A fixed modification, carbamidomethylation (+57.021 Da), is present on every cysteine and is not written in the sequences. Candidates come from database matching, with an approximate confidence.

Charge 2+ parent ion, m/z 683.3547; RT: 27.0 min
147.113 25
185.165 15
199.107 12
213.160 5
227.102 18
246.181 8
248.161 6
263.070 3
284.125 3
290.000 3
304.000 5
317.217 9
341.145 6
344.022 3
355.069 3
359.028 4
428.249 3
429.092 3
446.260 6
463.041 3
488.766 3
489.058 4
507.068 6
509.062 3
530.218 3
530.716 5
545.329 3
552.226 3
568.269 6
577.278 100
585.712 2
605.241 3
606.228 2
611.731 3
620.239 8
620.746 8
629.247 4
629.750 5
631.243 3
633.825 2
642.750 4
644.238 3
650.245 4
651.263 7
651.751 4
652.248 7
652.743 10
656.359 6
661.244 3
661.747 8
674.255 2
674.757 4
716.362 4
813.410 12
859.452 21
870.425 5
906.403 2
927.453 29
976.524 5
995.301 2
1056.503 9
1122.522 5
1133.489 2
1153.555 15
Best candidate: VIPEGGPPQNETK
Probability: 99%
Mods: none | Chemical formula: C59H96N16O21 | Calculated mass: 1364.6936 Da | Mass error: +0.9 ppm | Share of listed intensity explained: 55% | Order not shown by the fragments: P8-E11
Peak labels: [(147.113, "y1"), (185.165, "a2"), (199.107, "int. PE-CO"), (213.160, "b2"), (227.102, "int. PE"), (248.161, "y2"), (284.125, "int. PEG"), (341.145, "int. PEGG"), (568.269, "y11-H2O++"), (577.278, "y11++"), (633.825, "y12++"), (716.362, "y6"), (813.410, "y7"), (870.425, "y8"), (927.453, "y9"), (1056.503, "y10"), (1153.555, "y11")]

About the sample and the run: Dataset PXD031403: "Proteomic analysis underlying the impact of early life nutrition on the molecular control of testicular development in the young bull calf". Material from Bos taurus was analysed. Recorded for this sample: material: testes parenchyma. The protein sample was treated with trypsin for digestion. Fragmentation: HCD; instrument: Q Exactive.